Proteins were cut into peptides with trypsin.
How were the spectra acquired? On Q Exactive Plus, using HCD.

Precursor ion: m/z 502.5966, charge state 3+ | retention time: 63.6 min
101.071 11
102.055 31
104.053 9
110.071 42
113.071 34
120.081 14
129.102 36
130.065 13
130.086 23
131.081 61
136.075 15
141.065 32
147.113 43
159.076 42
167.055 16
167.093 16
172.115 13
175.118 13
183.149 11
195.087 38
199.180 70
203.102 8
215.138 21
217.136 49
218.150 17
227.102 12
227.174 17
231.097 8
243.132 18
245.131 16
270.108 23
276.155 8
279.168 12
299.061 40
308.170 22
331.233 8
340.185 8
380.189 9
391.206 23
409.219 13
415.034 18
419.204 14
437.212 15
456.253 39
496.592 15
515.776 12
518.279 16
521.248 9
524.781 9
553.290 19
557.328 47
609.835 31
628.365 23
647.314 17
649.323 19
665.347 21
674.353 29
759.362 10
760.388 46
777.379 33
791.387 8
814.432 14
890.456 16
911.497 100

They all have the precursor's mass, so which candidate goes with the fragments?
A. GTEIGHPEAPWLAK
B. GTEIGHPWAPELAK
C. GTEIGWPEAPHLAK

Best fit: B

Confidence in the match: confident, 99%
Ions assigned:
E immonium	102.06
H immonium	110.07
y(1)-H2O	129.10
y(1)-NH3	130.09
a(2)	131.08
b(2)-H2O	141.07
y(1)	147.11
b(2)	159.08
GH-CO internal	167.09
GH internal	195.09
TE-CO internal	203.10
EI-CO internal	215.14
y(2)	218.15
PE internal	227.10
TE internal	231.10
EI internal	243.13
b(3)-H2O	270.11
y(5)²⁺	279.17
IGH internal	308.17
y(3)	331.23
PEL internal	340.19
EIGH internal	437.21
y(8)²⁺	456.25
precursor-H2O³⁺	496.59
y(9)-H2O²⁺	515.78
y(9)²⁺	524.78
y(10)²⁺	553.29
y(5)	557.33
y(11)²⁺	609.84
y(6)	628.37
y(12)-H2O²⁺	665.35
y(12)²⁺	674.35
y(8)	911.50